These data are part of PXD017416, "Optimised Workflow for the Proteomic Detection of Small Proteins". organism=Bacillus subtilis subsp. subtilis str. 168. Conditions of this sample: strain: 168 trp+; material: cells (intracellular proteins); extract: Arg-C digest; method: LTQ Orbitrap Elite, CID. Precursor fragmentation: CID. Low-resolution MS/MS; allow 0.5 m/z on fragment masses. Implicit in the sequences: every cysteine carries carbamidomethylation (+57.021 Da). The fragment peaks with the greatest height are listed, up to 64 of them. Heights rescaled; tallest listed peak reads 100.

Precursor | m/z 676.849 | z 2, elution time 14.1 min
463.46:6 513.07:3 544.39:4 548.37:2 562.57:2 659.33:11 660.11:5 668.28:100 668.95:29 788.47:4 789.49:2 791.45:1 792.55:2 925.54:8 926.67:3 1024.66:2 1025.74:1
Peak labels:
544.39  y5+
659.33  y6+ +D
788.47  y7+ +E
925.54  y8+ +H
463.46  y8++
1024.66  y9+ +V
513.07  y9++
562.57  y10++ +V
548.37  b5-NH3+
791.45  b7-H2O+
668.28  prec-H2O++
789.49  y7+ 13C
926.67  y8+ 13C
1025.74  y9+ 13C
Top hit: QTVVHEDNAAIR (confident)
PTMs: none
Theoretical neutral mass: 1351.6844 Da
Intensity explained: 81%
Cleavages seen: 6 of 11
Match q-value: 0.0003
Protein match: Large ribosomal subunit protein uL30 (rpmD, P19947)
Location: 33-44
Neutral mass: 1351.683 Da
Specificity: one end was not made by the enzyme
Stretches of unproven order: Q1-T2, N8-R12